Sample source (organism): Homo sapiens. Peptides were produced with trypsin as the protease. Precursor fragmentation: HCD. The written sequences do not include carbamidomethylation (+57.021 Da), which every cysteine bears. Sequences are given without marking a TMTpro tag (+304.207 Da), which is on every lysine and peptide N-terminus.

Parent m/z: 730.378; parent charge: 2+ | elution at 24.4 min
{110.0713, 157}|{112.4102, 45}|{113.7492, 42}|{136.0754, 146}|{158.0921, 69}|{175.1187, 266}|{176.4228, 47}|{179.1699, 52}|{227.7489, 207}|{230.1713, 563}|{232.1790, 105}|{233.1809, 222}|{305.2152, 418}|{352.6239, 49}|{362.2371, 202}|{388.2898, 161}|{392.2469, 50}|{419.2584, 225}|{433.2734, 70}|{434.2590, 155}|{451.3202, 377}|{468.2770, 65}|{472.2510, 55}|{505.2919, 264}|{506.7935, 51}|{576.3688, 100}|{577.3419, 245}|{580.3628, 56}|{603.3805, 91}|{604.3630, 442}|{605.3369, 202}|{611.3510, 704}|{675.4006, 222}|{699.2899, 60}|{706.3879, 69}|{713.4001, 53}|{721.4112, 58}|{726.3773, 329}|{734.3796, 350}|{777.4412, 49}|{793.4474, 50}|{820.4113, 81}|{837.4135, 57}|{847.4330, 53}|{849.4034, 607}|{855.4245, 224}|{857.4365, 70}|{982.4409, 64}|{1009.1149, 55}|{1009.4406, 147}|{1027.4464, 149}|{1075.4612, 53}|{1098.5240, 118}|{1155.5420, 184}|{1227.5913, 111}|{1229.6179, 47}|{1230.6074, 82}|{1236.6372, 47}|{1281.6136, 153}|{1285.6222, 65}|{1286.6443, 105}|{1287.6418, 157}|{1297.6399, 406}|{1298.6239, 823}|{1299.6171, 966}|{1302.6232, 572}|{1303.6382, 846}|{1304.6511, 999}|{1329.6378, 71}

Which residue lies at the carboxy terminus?
Lysine, K.

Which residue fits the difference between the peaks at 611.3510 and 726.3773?
The gap equals 115.0263 and corresponds to aspartate (D), which has a residue mass of 115.0269.

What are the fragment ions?
611.35	y2
849.40	b5
305.22	tag ion
451.32	y1
734.38	b4
726.38	y3
577.34	a3
419.26	b2
855.42	y4
605.34	b3
362.24	b1
1009.44	b6
1098.52	y6
706.39	a4
837.41	y4-H2O

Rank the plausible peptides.
GGWEDCK, 0.99

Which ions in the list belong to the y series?
y1, y2, y3, y4 and y6.

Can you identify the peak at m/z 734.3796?
m/z: 734.3796 | Ion: b4 | Description: the first 4 residues (GGWE), charge 1+